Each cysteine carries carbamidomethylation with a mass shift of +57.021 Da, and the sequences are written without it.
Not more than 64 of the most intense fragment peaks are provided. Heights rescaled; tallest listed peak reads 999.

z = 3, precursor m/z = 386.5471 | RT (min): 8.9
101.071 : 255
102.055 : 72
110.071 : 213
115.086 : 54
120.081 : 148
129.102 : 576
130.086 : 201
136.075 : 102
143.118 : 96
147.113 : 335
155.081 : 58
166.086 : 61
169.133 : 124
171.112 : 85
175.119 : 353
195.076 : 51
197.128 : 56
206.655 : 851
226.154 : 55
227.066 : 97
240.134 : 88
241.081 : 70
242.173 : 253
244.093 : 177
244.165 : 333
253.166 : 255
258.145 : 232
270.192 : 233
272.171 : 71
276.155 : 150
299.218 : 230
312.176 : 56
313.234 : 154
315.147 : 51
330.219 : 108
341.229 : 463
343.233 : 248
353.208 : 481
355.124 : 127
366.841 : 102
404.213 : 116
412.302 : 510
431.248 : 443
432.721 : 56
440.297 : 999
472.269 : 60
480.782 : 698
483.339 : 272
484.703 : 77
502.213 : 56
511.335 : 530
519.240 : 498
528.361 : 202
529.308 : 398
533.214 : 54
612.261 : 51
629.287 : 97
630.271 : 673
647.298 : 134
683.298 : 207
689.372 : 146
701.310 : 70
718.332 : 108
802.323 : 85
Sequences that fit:
1. LRAVAQDQEK [almost certain, 99%]
Mods: none
Formula: C48H84N16O17
Matched intensity: 49%
Bond coverage: 8 of 9
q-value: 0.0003
Protein: Nesprin-1 (SYNE1, Q8NF91)
Precursor neutral mass: 1156.619 Da
Ions assigned: 147.113 [y1] | 276.155 [y2] | 404.213 [y3] | 519.240 [y4] | 647.298 [y5] | 718.332 [y6] | 270.192 [b2] | 341.229 [b3] | 440.297 [b4] | 511.335 [b5] | 129.102 [y1-H2O] | 130.086 [y1-NH3] | 258.145 [y2-H2O] | 502.213 [y4-NH3] | 629.287 [y5-H2O] | 630.271 [y5-NH3] | 315.147 [y5-H2O 2+] | 701.310 [y6-NH3] | 253.166 [b2-NH3] | 313.234 [a3] | 412.302 [a4] | 483.339 [a5] | 101.071 [Q immonium] | 102.055 [E immonium]

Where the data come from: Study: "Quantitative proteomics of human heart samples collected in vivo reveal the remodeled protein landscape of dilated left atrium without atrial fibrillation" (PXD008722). Source species: Homo sapiens. Sample conditions: material: right atrium biopsy; clinical group: mitral valve regurgitation; fraction: 1. Protease used: trypsin. MS/MS on Q Exactive, fragmentation by HCD.